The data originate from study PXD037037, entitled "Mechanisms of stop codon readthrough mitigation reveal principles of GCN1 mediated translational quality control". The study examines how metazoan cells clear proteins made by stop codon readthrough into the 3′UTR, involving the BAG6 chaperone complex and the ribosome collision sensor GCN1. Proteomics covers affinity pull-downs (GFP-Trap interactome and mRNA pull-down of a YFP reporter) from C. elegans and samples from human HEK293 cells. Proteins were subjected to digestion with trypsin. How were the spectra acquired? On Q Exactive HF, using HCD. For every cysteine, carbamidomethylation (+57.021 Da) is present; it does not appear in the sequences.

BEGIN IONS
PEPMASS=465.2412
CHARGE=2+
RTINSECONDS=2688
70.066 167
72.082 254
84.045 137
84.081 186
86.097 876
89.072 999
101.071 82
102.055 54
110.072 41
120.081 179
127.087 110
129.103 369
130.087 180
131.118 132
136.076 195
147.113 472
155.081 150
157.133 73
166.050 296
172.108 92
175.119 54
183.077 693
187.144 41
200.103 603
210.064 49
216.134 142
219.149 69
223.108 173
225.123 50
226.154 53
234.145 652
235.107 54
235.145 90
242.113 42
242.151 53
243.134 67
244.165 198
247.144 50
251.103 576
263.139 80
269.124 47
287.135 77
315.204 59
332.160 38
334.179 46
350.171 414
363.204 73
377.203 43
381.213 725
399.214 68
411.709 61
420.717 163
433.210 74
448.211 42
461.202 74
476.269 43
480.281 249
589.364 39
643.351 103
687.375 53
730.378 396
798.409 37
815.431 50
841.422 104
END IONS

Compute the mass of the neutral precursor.
Computed: 928.468 Da. Method: (m/z − 1.00728) × 2.

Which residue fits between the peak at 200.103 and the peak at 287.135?
Observed 87.032, residue mass 87.032, matched to serine (S).

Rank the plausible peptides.
  AQSYVFSK: 99%

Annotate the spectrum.
72.08 imm(V) | 84.05 imm(Q-NH3) | 84.08 imm(K-NH3) | 101.07 imm(Q) | 120.08 imm(F) | 129.10 y1-H2O | 130.09 y1-NH3 | 136.08 imm(Y) | 147.11 y1 | 172.11 a2 | 183.08 b2-NH3 | 200.10 b2 | 216.13 y2-H2O | 219.15 internal VF-CO | 223.11 internal SY-CO | 234.15 y2 | 235.11 internal FS | 235.15 internal YV-CO | 247.14 internal VF | 251.10 internal SY | 263.14 internal YV | 269.12 b3-H2O | 287.14 b3 | 332.16 internal SYV-H2O | 334.18 internal VFS | 350.17 internal SYV | 363.20 y3-H2O | 381.21 y3 | 420.72 y7-H2O 2+ | 480.28 y4 | 643.35 y5 | 730.38 y6

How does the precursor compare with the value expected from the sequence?
Taking 465.2400 as the calculated m/z, the error equals +2.6 ppm.